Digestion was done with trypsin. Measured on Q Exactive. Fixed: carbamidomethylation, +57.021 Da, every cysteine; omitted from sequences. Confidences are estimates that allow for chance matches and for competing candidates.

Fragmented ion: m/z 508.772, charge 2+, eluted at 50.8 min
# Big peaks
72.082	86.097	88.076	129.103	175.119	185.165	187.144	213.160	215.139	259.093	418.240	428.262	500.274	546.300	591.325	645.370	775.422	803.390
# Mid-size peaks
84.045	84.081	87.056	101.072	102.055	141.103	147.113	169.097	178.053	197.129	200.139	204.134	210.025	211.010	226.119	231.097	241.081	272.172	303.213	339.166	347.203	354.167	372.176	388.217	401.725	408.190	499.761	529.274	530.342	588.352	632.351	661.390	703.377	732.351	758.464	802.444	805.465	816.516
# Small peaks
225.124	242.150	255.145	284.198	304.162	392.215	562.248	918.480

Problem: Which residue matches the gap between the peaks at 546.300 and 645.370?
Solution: Taking the difference yields 99.070, in agreement with valine (V), residue mass 99.068.

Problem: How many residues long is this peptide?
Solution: It contains 9 residues.

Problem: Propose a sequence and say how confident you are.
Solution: EELVQAATR
Estimated confidence: confident

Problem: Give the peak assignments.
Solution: 175.119 y(1), 347.203 y(3), 418.240 y(4), 546.300 y(5), 645.370 y(6), 259.093 b(2), 372.176 b(3), 529.274 y(5)-NH3, 241.081 b(2)-H2O, 354.167 b(3)-H2O, 102.055 a(1), 231.097 a(2), 499.761 precursor-H2O^2, 72.082 imm V, 84.045 imm E-H2O, 86.097 imm L/I, 101.072 imm Q

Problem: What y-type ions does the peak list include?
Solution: y1, y3, y4, y5 and y6.

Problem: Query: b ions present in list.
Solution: b2 and b3.

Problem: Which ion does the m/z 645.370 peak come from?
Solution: mz=645.370; ion=y(6); description=the last 6 residues (VQAATR), charge 1+